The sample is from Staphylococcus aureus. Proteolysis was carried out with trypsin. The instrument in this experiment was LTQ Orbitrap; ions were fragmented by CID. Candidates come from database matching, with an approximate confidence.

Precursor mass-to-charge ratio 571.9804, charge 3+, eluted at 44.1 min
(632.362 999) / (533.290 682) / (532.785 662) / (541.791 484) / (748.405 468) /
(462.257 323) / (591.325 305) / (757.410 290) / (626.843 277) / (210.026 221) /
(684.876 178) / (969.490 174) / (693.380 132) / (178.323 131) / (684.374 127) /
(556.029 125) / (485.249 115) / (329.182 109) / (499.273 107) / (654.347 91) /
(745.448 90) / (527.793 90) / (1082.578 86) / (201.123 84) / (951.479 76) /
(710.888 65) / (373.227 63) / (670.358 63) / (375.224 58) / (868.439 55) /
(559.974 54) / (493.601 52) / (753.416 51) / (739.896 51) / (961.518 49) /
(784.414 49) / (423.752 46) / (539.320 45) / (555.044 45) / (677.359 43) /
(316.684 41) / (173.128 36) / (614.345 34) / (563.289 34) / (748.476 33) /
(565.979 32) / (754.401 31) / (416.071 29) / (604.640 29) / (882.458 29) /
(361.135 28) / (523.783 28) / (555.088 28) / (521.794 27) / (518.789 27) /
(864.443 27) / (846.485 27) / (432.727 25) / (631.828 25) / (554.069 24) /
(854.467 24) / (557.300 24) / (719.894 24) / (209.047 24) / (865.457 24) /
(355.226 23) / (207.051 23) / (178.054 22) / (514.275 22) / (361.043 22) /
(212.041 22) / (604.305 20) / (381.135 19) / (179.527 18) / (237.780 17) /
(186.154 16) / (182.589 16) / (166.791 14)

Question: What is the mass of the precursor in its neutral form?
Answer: A neutral mass of 1712.919 Da follows from (m/z − 1.00728) × 3.

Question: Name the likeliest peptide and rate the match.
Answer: TVQPIDVDTIVASVEK
Reliability: 99%

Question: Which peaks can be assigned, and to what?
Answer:
- a2, 173.128
- b2, 201.123
- y6^2, 316.684
- b3, 329.182
- y7^2, 373.227
- y3, 375.224
- y8^2, 423.752
- y4, 462.257
- y10-H2O^2, 521.794
- y5, 533.290
- b5, 539.320
- parent-H2O^3, 565.979
- y6, 632.362
- b6, 654.347
- y13-H2O^2, 684.374
- y13-H2O^2+i, 684.876
- y13^2, 693.380
- y7, 745.448
- y14-H2O^2, 748.405
- b7, 753.416
- y14^2, 757.410
- b8, 868.439
- b9-H2O, 951.479
- y9, 961.518
- b9, 969.490
- b10, 1082.578